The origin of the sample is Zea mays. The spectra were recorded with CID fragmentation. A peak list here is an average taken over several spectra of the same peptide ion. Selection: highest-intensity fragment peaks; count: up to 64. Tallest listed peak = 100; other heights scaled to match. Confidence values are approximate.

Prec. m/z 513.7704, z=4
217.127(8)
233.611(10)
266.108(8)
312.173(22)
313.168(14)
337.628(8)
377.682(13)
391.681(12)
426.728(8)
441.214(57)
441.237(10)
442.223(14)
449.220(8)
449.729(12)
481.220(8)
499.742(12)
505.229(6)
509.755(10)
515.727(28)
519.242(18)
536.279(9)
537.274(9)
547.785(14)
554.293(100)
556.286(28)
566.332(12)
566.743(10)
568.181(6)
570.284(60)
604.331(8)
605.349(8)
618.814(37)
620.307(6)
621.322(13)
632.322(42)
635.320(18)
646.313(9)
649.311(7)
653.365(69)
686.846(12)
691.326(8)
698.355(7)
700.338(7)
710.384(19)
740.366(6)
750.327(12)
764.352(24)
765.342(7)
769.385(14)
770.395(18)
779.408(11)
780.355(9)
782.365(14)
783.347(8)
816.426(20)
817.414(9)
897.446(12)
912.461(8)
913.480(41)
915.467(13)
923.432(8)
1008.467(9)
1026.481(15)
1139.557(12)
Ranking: {"MLHHIHQEIPYVIEHR": "near certain, 99%"}
Modifications: none | Elemental formula: C93H142N28O23S | Bonds covered: 11 of 15 | Order taken from the database: M1-H4, H15-R16
Ion assignments: 312.173 [y2], 441.214 [y3], 442.223 [y3 isotope], 449.220 [b7^2+], 505.229 [b8-17^2+], 519.242 [b4], 536.279 [y4-18], 537.274 [y4-17], 554.293 [y4], 570.284 [b9^2+], 604.331 [a5], 618.814 [b10^2+], 632.322 [b5], 653.365 [y5], 691.326 [b11-18^2+], 700.338 [b11^2+], 769.385 [b6], 816.426 [y6], 897.446 [b7], 913.480 [y7], 1008.467 [b8-18], 1026.481 [b8], 1139.557 [b9]